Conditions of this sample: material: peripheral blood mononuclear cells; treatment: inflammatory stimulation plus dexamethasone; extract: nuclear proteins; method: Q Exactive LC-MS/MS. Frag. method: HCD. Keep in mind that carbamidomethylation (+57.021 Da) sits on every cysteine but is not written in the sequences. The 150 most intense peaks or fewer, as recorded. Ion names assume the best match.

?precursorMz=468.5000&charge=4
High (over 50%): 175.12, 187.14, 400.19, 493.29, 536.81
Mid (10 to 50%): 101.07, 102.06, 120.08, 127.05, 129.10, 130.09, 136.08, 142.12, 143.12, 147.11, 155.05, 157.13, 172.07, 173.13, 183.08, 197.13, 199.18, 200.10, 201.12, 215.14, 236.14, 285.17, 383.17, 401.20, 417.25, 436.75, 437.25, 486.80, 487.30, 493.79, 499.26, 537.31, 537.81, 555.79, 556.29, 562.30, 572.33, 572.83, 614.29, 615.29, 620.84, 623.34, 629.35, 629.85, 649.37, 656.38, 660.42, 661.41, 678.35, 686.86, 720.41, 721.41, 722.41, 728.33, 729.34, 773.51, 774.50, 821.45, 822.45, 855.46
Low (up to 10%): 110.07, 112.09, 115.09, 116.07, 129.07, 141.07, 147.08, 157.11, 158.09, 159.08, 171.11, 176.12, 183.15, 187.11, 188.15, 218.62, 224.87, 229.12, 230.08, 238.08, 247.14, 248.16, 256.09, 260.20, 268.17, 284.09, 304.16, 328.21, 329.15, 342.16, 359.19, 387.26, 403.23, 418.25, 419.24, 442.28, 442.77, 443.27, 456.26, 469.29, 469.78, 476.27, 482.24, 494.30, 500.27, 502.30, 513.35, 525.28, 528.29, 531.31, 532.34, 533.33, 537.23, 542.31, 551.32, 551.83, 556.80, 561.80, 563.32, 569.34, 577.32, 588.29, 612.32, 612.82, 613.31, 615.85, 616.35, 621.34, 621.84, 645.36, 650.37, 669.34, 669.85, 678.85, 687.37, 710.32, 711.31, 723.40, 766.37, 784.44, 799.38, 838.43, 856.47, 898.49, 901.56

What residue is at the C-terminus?
R (arginine).

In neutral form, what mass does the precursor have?
1869.971 Da. Working: subtract the proton mass 1.00728 from the m/z, then multiply by 4.

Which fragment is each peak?
y1 +R = 175.12, y2 +E = 304.16, y3 +L = 417.25, y5 +LD = 645.36, y7^2+ +AR = 436.75, y8^2+ +L = 493.29, y9^2+ +S = 536.81, y10^2+ +A = 572.33, y11^2+ +N = 629.35, y12^2+ +D = 686.86, b2 +RQ = 285.17, b3 +D = 400.19, b4 +V = 499.26, b5 +D = 614.29, b6 +N = 728.33, b7 +A = 799.38, y1-H2O = 157.11, y1-NH3 = 158.09, y6-NH3 = 784.44, y7-NH3 = 855.46, y9-NH3^2+ = 528.29, y10-H2O^2+ = 563.32, y11-NH3^2+ = 620.84, y12-NH3^2+ = 678.35, b3-NH3 = 383.17, b4-NH3 = 482.24, b6-H2O = 710.32, b6-NH3 = 711.31, AS-H2O internal = 141.07, AS internal = 159.08, SL-CO internal = 173.13, SL internal = 201.12, LD internal = 229.12, DN internal = 230.08, VDN internal = 329.15, ARLD internal = 456.26, imm(Q) = 101.07, imm(E) = 102.06, imm(R-NH3) = 112.09, y1 M+1 = 176.12, b3 M+1 = 401.20, y3 M+1 = 418.25, y7^2+ M+1 = 437.25, y8^2+ M+1 = 493.79, y8^2+ M+2 = 494.30, b4 M+1 = 500.27, y9^2+ M+1 = 537.31, y9^2+ M+2 = 537.81, y10^2+ M+1 = 572.83, b5 M+1 = 615.29, y11-NH3^2+ M+1 = 621.34, y11-NH3^2+ M+2 = 621.84, y11^2+ M+1 = 629.85, y12-NH3^2+ M+1 = 678.85, y12^2+ M+1 = 687.37, b6 M+1 = 729.34, y7-NH3 M+1 = 856.47

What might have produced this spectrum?
RQDVDNASLARLDLER
Match confidence: 99%

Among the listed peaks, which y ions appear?
y1, y2, y3, y5, y7, y8, y9, y10, y11 and y12.

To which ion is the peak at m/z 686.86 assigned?
m/z 686.86 is y12^2+: the last 12 residues (DNASLARLDLER), charge 2+.